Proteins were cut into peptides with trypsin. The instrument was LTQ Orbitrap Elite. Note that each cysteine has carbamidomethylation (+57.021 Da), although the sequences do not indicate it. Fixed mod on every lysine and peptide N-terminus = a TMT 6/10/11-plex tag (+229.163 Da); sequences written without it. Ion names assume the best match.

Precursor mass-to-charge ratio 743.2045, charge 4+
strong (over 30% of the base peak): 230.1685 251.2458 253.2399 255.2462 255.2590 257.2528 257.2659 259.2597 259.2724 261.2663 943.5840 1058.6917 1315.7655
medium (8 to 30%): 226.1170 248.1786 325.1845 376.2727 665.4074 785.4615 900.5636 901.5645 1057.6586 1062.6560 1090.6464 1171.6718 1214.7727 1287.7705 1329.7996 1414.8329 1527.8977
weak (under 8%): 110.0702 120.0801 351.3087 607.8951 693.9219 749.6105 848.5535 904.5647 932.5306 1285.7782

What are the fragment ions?
y1 (376.2727); y3 (848.5535); y5 (1058.6917); y7 (1214.7727); y7²⁺ (607.8951); y8 (1329.7996); y8²⁺ (665.4074); b5 (943.5840); b6 (1090.6464); b8 (1315.7655); b9 (1414.8329); b10 (1527.8977); a6 (1062.6560); a8 (1287.7705); int. PQV (325.1845); Imm-F (120.0801); cleaved tag (230.1685)

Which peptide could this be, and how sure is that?
  AGLKDFPQVLLN[Deamidated]GVPLKDK 0.99

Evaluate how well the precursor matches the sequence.
That is an error of -8.3 ppm, since the calculated m/z is 743.2107.

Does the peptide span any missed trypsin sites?
missed=2; after K4 and K17.

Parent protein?
UDP-glucose:glycoprotein glucosyltransferase (MGAL_10B055210, A0A8B6CDP2), residues 609 to 627.

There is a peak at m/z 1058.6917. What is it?
The ion at m/z 1058.6917 is y5, corresponding to the last 5 residues (PLKDK), charge 1+.